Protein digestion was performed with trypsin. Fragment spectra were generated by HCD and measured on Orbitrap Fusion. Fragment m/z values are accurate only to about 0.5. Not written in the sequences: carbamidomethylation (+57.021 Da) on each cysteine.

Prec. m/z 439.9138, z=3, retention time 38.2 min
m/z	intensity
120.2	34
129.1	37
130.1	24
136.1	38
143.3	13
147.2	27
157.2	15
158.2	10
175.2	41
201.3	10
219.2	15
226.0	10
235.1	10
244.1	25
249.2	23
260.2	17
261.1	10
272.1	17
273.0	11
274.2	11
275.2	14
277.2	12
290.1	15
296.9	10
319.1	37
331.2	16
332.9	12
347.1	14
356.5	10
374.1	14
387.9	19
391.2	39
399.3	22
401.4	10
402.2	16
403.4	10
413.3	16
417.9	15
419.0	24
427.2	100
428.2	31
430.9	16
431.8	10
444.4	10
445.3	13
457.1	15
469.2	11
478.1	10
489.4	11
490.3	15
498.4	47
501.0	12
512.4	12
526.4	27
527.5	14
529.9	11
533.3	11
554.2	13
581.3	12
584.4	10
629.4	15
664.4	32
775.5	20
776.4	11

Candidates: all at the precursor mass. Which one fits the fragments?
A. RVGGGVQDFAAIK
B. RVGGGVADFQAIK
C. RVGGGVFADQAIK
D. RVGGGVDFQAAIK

A

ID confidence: 99%
Matched peaks: {"147.2": "y1+", "260.2": "y2+", "331.2": "y3+", "402.2": "y4+", "664.4": "y6+", "332.9": "y6++", "581.3": "y12++", "427.2": "b5+", "526.4": "b6+", "529.9": "b11++", "399.3": "a5+", "129.1": "a1+ or y1-H2O+", "120.2": "immonium F", "428.2": "b5+ isotope"}